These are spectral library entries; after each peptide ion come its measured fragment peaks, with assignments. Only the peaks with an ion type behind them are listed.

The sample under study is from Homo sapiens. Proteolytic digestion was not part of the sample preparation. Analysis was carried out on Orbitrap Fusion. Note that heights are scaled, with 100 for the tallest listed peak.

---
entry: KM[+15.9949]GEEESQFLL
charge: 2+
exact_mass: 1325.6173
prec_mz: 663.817
mass: [120.0805,216.0974,245.1859,591.2445,720.2865,789.3060,807.3157,871.3768,917.3665,935.3770,1018.4484,1064.4261,1082.4446,1167.5347,1177.5210,1195.5276,1326.6228]
RelativeIntensity: [8,1,3,1,3,1,2,3,1,13,4,1,25,4,3,26,100]
label: ["immonium F","internal SQ","y2","b5","b6","b7-H2O","b7","b8-CH4SO","b8-H2O","b8","b9-CH4SO","b9-H2O","b9","a10","b10-H2O","b10","precursor"]
Reliability: 99%

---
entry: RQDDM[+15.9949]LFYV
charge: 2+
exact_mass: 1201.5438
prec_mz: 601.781
mass: [86.0961,101.0707,118.0861,120.0807,136.0757,281.1496,311.1393,400.1941,428.2176,498.1936,515.2208,534.2352,598.2579,662.2560,711.3413,747.3450,775.3393,858.4086,894.4131,922.4071,1085.4686]
RelativeIntensity: [7,4,3,17,37,24,2,4,2,3,20,2,3,19,2,11,34,10,11,100,54]
label: ["immonium L/I","immonium Q","y1","immonium F","immonium Y","y2","internal FY","b3","y3","b4-NH3","b4","b8-H2O 2+","b5-CH4SO","b5","b6-CH4SO","a6","b6","b7-CH4SO","a7","b7","b8"]
Reliability: 99%